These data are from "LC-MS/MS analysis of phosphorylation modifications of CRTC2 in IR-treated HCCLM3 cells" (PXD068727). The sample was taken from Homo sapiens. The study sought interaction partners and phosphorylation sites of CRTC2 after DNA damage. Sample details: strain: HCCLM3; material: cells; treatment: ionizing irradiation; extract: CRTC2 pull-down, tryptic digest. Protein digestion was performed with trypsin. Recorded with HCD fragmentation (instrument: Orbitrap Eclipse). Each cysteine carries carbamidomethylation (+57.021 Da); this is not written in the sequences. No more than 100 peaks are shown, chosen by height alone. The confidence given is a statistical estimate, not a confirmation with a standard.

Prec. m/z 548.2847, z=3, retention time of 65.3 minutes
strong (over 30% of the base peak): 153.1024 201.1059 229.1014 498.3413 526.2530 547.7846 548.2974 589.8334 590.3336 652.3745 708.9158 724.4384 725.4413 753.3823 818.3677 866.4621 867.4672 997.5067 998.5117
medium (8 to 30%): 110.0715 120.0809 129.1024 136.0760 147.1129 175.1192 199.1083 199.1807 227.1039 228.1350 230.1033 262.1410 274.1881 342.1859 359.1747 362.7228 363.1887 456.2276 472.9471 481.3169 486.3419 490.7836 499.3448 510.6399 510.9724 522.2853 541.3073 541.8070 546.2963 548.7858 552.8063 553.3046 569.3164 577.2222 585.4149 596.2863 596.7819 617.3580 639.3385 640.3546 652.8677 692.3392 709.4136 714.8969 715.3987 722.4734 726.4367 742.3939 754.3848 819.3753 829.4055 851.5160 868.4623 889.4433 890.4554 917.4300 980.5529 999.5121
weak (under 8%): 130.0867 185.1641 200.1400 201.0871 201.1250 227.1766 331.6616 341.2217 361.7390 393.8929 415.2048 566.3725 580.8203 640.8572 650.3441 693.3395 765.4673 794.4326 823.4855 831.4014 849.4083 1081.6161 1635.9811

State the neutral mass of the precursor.
The expression (m/z − 1.00728) × 3 evaluates to 1641.832 Da.

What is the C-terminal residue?
Arginine (R).

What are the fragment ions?
- 175.1192: y1 +R
- 274.1881: y2 +V
- 486.3419: y4 +LV
- 585.4149: y5 +V
- 722.4734: y6 +H
- 361.7390: y6(2+)
- 851.5160: y7 +E
- 980.5529: y8 +E
- 490.7836: y8(2+)
- 1081.6161: y9 +T
- 541.3073: y9(2+)
- 589.8334: y10(2+) +P
- 640.3546: y11(2+) +T
- 580.8203: y10-18(2+)
- 110.0715: immonium H
- 120.0809: immonium F
- 541.8070: y9(2+) iso1
- 590.3336: y10(2+) iso1
- 640.8572: y11(2+) iso1

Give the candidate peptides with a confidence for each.
ESFTPTEEHVLVVR - near certain, 99%